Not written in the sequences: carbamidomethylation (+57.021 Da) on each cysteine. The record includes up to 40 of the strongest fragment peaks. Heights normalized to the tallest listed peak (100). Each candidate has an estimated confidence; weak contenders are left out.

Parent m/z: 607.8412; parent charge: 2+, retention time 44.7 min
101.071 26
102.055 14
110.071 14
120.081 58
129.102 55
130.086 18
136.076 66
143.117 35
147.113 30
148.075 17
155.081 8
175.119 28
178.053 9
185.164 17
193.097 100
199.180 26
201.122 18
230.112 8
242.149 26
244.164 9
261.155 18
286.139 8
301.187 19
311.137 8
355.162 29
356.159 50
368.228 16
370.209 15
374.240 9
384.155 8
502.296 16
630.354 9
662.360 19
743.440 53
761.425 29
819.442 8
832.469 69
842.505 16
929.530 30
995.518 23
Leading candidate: GDISVIQQLNK (confident)
Mods: none
Molecular formula: C52H91N15O18
Calculated mass: 1213.6667 Da
Precursor error: +1.0 ppm
Explained intensity: 32%
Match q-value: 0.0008
Fragment assignments:
  147.113 y1
  261.155 y2
  374.240 y3
  502.296 y4
  630.354 y5
  743.440 y6
  842.505 y7
  929.530 y8
  286.139 b3
  129.102 y1-H2O
  130.086 y1-NH3
  355.162 b4-H2O
  370.209 IQQ internal
  101.071 Q immonium

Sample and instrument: Proteins were subjected to digestion with trypsin. Mass spectrometer Q Exactive, fragmentation HCD.